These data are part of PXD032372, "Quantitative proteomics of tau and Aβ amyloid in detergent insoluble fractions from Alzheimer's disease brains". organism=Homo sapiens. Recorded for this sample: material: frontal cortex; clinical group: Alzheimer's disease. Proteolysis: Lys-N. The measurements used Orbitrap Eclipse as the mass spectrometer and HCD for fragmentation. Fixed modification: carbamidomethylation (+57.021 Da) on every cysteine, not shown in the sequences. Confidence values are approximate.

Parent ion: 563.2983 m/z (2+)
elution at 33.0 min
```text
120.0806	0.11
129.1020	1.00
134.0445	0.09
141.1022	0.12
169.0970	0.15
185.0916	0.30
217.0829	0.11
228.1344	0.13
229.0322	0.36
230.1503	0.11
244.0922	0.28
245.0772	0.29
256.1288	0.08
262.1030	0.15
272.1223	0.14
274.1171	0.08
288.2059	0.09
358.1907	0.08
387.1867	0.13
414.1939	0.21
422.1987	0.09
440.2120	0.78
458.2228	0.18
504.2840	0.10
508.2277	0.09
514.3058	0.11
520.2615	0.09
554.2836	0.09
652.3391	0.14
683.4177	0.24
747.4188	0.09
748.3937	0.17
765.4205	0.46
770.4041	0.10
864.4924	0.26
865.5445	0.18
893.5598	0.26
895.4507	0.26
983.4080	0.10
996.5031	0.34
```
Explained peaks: 134.0445 -> y1 | 244.0922 -> y2-H2O | 245.0772 -> y2-NH3 | 262.1030 -> y2 | 652.3391 -> b6 | 747.4188 -> b7-H2O | 748.3937 -> b7-NH3 | 765.4205 -> b7 | 864.4924 -> b8
Putative peptide: KNNPPTIVQD
Reliability: 0.90
Chemical formula: C48H80N14O17 | Precursor error: -0.5 ppm | Explained intensity: 24% | Bond coverage: 4 of 9 | Species: Homo sapiens